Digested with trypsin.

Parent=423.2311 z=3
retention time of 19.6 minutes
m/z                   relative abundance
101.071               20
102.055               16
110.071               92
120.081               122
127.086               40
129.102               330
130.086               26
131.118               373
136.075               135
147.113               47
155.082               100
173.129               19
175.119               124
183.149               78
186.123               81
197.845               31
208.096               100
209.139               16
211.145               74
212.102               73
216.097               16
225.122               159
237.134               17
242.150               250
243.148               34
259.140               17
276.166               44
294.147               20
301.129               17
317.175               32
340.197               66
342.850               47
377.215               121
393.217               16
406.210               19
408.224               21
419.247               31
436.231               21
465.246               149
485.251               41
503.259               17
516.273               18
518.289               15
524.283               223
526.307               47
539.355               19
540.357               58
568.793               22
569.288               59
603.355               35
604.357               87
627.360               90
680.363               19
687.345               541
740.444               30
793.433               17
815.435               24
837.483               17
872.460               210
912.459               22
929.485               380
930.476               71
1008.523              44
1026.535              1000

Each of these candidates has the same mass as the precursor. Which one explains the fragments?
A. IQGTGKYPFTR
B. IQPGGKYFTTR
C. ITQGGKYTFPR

B (IQPGGKYFTTR). Matched b and y ions per candidate: 4 for A, 12 for B and 2 for C.

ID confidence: secure
Fragment annotation: 101.071 = imm Q | 120.081 = imm F | 127.086 = int(PG-CO) | 136.075 = imm Y | 155.082 = int(PG) | 175.119 = y1 | 186.123 = int(GK) | 212.102 = int(PGG) | 225.122 = b2-NH3 | 242.150 = b2 | 259.140 = y2-NH3 | 276.166 = y2 | 340.197 = int(PGGK) | 342.850 = y9+++ | 377.215 = y3 | 406.210 = int(GGKY) | 408.224 = y6++ | 465.246 = y8++ | 503.259 = int(PGGKY) | 524.283 = y4 | 568.793 = y10-H2O++ | 569.288 = y10-NH3++ | 687.345 = y5 | 815.435 = y6 | 872.460 = y7 | 912.459 = y8-NH3 | 929.485 = y8 | 1008.523 = y9-H2O | 1026.535 = y9